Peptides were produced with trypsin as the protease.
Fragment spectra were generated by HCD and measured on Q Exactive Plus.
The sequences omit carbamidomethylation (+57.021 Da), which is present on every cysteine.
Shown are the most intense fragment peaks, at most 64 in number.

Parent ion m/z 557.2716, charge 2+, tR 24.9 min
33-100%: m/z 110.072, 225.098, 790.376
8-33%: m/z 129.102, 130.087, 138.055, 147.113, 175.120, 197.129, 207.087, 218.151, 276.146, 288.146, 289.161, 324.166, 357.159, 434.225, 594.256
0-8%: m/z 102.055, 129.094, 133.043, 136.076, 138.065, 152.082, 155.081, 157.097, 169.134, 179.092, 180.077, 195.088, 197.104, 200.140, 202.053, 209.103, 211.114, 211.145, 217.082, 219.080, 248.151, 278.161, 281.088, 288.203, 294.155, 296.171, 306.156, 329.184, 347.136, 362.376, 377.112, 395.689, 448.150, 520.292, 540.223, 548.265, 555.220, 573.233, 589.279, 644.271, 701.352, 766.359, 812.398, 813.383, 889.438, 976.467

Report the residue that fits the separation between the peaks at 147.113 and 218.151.
The interval measures 71.038 and matches alanine (A), residue mass 71.037.

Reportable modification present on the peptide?
No reportable modification.

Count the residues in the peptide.
Number of residues: 10.

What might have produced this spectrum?
HSVPVCSEAK 99%

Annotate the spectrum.
102.055  immonium E
110.072  immonium H
129.102  y1-H2O+
130.087  y1-NH3+
133.043  immonium C(cam)
147.113  y1+
169.134  int VP-CO
197.104  a2+
197.129  int VP
200.140  y2-H2O+
207.087  b2-H2O+
217.082  int SE
218.151  y2+
225.098  b2+
296.171  a3+
306.156  b3-H2O+
324.166  b3+
329.184  y3-H2O+
347.136  int VCS
357.159  int PVC
377.112  int CSE
395.689  y7++
434.225  y4+
448.150  int CSEA
520.292  b5+
548.265  precursor-H2O++
573.233  int PVCSE
594.256  y5+
644.271  int PVCSEA
790.376  y7+
889.438  y8+